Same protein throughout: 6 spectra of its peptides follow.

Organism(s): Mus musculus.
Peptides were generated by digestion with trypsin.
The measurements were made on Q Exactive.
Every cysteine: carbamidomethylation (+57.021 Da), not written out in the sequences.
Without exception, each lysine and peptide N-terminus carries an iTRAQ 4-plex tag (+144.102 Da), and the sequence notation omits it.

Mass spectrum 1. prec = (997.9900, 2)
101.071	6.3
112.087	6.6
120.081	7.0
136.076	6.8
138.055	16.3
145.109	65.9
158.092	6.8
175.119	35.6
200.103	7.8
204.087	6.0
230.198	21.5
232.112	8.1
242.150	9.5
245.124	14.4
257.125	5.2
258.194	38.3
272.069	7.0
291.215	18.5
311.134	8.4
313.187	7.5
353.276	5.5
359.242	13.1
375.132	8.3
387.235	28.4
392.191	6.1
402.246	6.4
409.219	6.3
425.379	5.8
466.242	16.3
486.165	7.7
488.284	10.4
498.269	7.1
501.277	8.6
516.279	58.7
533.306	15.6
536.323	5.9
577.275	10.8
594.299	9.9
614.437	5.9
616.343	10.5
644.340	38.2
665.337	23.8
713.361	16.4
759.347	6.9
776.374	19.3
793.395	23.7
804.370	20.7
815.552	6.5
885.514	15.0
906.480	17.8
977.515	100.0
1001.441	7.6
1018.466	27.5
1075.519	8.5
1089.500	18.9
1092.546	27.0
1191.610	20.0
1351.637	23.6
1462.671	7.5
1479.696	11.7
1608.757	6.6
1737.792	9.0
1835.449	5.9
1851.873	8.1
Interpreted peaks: y1+ = 175.12, y3+ = 409.22, y4+ = 466.24, y5+ = 594.30, y6+ = 665.34, y7+ = 793.40, y8+ = 906.48, y9+ = 977.52, y10+ = 1092.55, y11+ = 1191.61, y12+ = 1351.64, y13+ = 1479.70, y14+ = 1608.76, y15+ = 1737.79, b1+ = 258.19, b2+ = 387.24, b3+ = 516.28, b4+ = 644.34, b5+ = 804.37, b7+ = 1018.47, b8+ = 1089.50, y1-NH3+ = 158.09, y2-NH3+ = 245.12, y3-NH3+ = 392.19, y5-NH3+ = 577.28, y7-NH3+ = 776.37, y10-NH3+ = 1075.52, y13-NH3+ = 1462.67, b3-H2O+ = 498.27, b7-NH3+ = 1001.44, a1+ = 230.20, a2+ = 359.24, a3+ = 488.28, a4+ = 616.34, QA internal = 200.10, LQ internal = 242.15, AQG internal = 257.13, ALQ internal = 313.19, CVD internal = 375.13, Imm-Q = 101.07, Imm-R-NH3 = 112.09, Imm-F = 120.08, whole tag = 145.11
Best candidate: LEEQCVDALQAQGFSR (prob. 99%)

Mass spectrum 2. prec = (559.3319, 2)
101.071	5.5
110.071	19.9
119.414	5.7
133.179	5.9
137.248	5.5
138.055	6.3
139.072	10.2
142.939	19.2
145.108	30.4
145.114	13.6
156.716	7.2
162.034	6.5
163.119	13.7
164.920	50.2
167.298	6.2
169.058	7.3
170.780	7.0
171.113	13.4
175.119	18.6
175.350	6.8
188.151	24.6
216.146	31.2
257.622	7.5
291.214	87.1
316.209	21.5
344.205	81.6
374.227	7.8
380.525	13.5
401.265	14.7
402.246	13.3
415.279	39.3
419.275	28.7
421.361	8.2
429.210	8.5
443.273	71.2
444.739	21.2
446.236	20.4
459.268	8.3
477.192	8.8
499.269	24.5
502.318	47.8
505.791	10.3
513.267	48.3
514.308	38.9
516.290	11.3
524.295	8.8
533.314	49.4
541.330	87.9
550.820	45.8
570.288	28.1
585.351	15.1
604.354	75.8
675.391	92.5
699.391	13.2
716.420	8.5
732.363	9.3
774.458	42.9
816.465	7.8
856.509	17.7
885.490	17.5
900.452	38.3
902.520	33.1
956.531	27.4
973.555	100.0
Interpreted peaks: y1+ = 291.21, y2+ = 419.28, y3+ = 533.31, y4+ = 604.35, y5+ = 675.39, y6+ = 774.46, y7+ = 902.52, b1+ = 216.15, b2+ = 344.21, b3+ = 443.27, b4+ = 514.31, b5+ = 585.35, b6+ = 699.39, y2-H2O+ = 401.27, y2-NH3+ = 402.25, y3-NH3+ = 516.29, y7-NH3+ = 885.49, a1+ = 188.15, a2+ = 316.21, a3+ = 415.28, p-NH3++ = 550.82, VA internal = 171.11, Imm-Q = 101.07, whole tag = 145.11
Best candidate: AQVAANQK (prob. 99%)

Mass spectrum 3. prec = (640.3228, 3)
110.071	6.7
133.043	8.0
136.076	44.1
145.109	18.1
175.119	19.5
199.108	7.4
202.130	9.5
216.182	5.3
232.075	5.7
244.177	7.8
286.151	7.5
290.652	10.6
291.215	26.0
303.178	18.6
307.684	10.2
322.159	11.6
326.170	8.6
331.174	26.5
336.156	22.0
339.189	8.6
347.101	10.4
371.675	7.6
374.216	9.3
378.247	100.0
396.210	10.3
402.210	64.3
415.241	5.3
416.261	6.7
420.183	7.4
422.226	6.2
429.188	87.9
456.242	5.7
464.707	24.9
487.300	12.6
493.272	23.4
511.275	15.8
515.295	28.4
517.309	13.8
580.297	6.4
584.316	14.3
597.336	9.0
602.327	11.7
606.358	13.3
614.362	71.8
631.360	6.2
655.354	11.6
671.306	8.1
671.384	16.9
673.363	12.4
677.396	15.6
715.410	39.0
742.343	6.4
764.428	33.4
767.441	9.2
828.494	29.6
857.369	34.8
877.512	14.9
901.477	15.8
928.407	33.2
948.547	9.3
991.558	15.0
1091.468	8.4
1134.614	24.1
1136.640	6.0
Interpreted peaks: y1+ = 175.12, y2+ = 303.18, y3+ = 416.26, y4+ = 517.31, y5+ = 614.36, y5++ = 307.68, y6+ = 715.41, y7+ = 828.49, y8+ = 991.56, b1+ = 202.13, b2+ = 339.19, b4+ = 511.28, b5+ = 671.31, b5++ = 336.16, b6+ = 742.34, b6++ = 371.68, b7+ = 857.37, b7++ = 429.19, b8+ = 928.41, b8++ = 464.71, b9+ = 1091.47, y2-NH3+ = 286.15, y5-NH3+ = 597.34, b3-H2O+ = 422.23, b7-H2O++ = 420.18, TP internal = 199.11, AC internal = 232.08, CAD internal = 347.10, Imm-H = 110.07, Imm-C(cam) = 133.04, Imm-Y = 136.08, whole tag = 145.11
Best candidate: GHTACADAYLTPTIQR (prob. 99%)

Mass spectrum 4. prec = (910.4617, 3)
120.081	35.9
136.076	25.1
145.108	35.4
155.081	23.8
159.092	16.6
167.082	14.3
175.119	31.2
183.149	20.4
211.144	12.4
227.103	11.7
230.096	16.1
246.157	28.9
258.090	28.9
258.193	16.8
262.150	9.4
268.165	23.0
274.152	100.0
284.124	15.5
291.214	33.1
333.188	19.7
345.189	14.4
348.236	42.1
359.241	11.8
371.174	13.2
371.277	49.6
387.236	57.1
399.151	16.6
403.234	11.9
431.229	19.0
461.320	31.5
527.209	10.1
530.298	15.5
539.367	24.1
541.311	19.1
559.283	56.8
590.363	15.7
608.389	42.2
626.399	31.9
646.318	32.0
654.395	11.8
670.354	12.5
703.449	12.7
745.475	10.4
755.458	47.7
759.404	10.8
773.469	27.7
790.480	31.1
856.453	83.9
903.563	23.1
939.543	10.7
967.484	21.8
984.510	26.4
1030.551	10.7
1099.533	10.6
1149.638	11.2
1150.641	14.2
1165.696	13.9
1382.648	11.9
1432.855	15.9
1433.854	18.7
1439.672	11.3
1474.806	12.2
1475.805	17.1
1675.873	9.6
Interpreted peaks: y1+ = 175.12, y2+ = 262.15, y3+ = 333.19, y5+ = 559.28, y6+ = 646.32, y7+ = 759.40, y8+ = 856.45, y9+ = 984.51, y10+ = 1099.53, y13+ = 1382.65, y14+ = 1439.67, b1+ = 258.19, b2+ = 371.28, b4+ = 539.37, b5+ = 626.40, b6+ = 773.47, b8+ = 1030.55, y9-NH3+ = 967.48, b5-H2O+ = 608.39, b6-H2O+ = 755.46, a6+ = 745.48, GP internal = 155.08, LP-CO internal = 183.15, LP internal = 211.14, PE internal = 227.10, PC-CO internal = 230.10, PC internal = 258.09, PGE internal = 284.12, PCI internal = 371.17, PGED internal = 399.15, PGEDQ internal = 527.21, Imm-F = 120.08, whole tag = 145.11
Best candidate: LLPASFPCIFGPGEDQPLSPEASR (prob. 99%)

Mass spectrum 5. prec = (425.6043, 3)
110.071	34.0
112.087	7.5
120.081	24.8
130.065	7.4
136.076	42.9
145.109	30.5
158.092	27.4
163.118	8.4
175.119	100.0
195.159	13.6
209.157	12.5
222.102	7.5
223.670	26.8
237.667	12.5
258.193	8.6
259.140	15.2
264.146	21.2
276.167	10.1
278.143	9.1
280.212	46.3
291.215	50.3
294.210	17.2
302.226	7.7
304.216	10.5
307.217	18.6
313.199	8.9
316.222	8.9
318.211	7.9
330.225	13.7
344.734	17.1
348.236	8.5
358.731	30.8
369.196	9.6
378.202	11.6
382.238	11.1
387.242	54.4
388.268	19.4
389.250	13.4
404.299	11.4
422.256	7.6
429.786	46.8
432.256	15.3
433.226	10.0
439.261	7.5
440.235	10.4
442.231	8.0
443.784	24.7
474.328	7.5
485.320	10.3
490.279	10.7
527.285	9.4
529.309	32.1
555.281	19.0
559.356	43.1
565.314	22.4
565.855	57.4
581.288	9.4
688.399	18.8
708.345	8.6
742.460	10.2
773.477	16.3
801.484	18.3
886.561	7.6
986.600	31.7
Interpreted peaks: y1+ = 175.12, y2+ = 276.17, y3+ = 389.25, y5+ = 559.36, y6+ = 688.40, y7+ = 801.48, b2+ = 474.33, b2++ = 237.67, b3++ = 294.21, b4++ = 358.73, b5+ = 773.48, b5++ = 387.24, b6+ = 886.56, b6++ = 443.78, y1-NH3+ = 158.09, y2-NH3+ = 259.14, Imm-R-NH3 = 112.09, whole tag = 145.11
Best candidate: GKLEGLLTR (prob. 99%)

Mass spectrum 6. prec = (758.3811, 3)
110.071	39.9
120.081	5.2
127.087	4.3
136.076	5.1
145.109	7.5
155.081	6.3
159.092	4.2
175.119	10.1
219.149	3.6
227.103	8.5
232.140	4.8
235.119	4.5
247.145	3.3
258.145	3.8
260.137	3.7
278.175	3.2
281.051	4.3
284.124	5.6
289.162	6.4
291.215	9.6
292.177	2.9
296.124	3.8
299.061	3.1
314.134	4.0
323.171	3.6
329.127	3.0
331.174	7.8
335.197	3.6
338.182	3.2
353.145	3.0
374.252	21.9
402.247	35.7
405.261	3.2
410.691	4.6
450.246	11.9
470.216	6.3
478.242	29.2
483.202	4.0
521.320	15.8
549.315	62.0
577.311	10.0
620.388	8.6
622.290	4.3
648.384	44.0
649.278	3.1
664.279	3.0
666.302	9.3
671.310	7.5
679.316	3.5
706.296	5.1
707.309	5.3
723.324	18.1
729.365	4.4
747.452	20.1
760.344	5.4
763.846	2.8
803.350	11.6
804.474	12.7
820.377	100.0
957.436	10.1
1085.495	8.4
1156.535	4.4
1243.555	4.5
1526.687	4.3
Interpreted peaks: y1+ = 175.12, y2+ = 338.18, y5+ = 666.30, y6+ = 723.32, y7+ = 820.38, y7++ = 410.69, y8+ = 957.44, y10+ = 1085.50, y11+ = 1156.54, y12+ = 1243.56, y12++ = 622.29, y15+ = 1526.69, y15++ = 763.85, b1+ = 232.14, b2+ = 289.16, b3+ = 402.25, b4+ = 549.32, b5+ = 648.38, b6+ = 747.45, b7+ = 804.47, y5-NH3+ = 649.28, y6-NH3+ = 706.30, y7-NH3+ = 803.35, a3+ = 374.25, a4+ = 521.32, a5+ = 620.39, GP-CO internal = 127.09, GP internal = 155.08, FV-CO internal = 219.15, PE internal = 227.10, HP internal = 235.12, FV internal = 247.15, GPE internal = 284.12, PES-H2O internal = 296.12, PES internal = 314.13, PGPA internal = 323.17, PAC internal = 329.13, PGPAC internal = 483.20, Imm-H = 110.07, Imm-F = 120.08, Imm-Y = 136.08, whole tag = 145.11
Best candidate: SGLFVVGPESAGAHPGPACYR (prob. 99%)

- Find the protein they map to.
  5-oxoprolinase (Oplah, Q8K010).

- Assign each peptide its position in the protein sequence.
  GKLEGLLTR (174-182), GHTACADAYLTPTIQR (232-247), SGLFVVGPESAGAHPGPACYR (364-384), LLPASFPCIFGPGEDQPLSPEASR (401-424), LEEQCVDALQAQGFSR (554-569), AQVAANQK (925-932).

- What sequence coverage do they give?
  7% (94 of 1288 residues).